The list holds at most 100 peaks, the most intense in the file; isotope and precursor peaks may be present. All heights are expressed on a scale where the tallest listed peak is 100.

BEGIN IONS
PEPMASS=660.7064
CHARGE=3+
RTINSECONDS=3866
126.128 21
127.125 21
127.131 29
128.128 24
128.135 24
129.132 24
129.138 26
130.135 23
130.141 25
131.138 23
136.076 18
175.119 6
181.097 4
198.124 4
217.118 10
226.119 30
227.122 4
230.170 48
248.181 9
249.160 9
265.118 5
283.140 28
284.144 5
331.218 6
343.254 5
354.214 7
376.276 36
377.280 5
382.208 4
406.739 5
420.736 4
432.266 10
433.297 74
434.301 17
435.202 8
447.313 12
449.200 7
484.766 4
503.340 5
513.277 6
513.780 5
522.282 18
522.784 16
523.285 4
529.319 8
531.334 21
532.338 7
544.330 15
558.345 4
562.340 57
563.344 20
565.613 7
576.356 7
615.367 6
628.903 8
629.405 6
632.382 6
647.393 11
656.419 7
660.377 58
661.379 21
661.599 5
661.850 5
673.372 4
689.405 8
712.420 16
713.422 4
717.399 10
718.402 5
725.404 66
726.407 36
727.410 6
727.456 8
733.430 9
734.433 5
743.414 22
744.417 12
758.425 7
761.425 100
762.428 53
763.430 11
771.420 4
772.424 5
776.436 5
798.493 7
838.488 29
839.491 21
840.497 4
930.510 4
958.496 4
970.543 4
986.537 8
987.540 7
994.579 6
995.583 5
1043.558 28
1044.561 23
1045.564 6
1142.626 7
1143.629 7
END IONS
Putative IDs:
1. (tmt)-TTVETPQGVLYEGK(tmt) [secure, 98%]
Modifications: a TMT 6/10/11-plex tag on the N-terminus and a TMT 6/10/11-plex tag on K14
Mass error: -0.4 ppm
Explained intensity: 74%
Bond coverage: 11 of 13
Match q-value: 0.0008
Source protein: Uridine kinase (l(2)k01209, Q8MQK4)
Location: 462-475
Taxon: Drosophila melanogaster
Observed mass: 1979.097 Da
Order taken from the database: E4-T5, P6-Q7
Peak identities: 126.128 = tag reporter, 127.125 = tag reporter, 127.131 = tag reporter, 128.128 = tag reporter, 128.135 = tag reporter, 129.132 = tag reporter, 129.138 = tag reporter, 130.135 = tag reporter, 130.141 = tag reporter, 131.138 = tag reporter, 136.076 = Imm-Y, 198.124 = int. PQ-CO, 226.119 = int. PQ, 227.122 = int. PQ M+1, 230.170 = intact tag, 283.140 = int. PQG, 284.144 = int. PQG M+1, 331.218 = b1, 376.276 = y1, 377.280 = y1 M+1, 382.208 = int. PQGV, 432.266 = b2, 433.297 = y2, 434.301 = y2 M+1, 503.340 = a3, 531.334 = b3, 532.338 = b3 M+1, 544.330 = y3-H2O, 562.340 = y3, 563.344 = y3 M+1, 725.404 = y4, 726.407 = y4 M+1, 727.410 = y4 M+2, 733.430 = a5, 734.433 = a5 M+1, 743.414 = b5-H2O, 744.417 = b5-H2O M+1, 761.425 = b5, 762.428 = b5 M+1, 763.430 = b5 M+2, 838.488 = y5, 839.491 = y5 M+1, 840.497 = y5 M+2, 986.537 = b7, 987.540 = b7 M+1, 994.579 = y7, 995.583 = y7 M+1, 1043.558 = b8, 1044.561 = b8 M+1, 1045.564 = b8 M+2, 1142.626 = b9, 1143.629 = b9 M+1

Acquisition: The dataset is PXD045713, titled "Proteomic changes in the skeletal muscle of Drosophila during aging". Material from Drosophila melanogaster was analysed. Sample details: run type: fraction series; strain: w1118; material: thorax (skeletal muscle), male; mixed conditions: age 1 week and 8 weeks; fraction: 13. Digestion protease: trypsin. Which instrument and fragmentation? Orbitrap Fusion and HCD.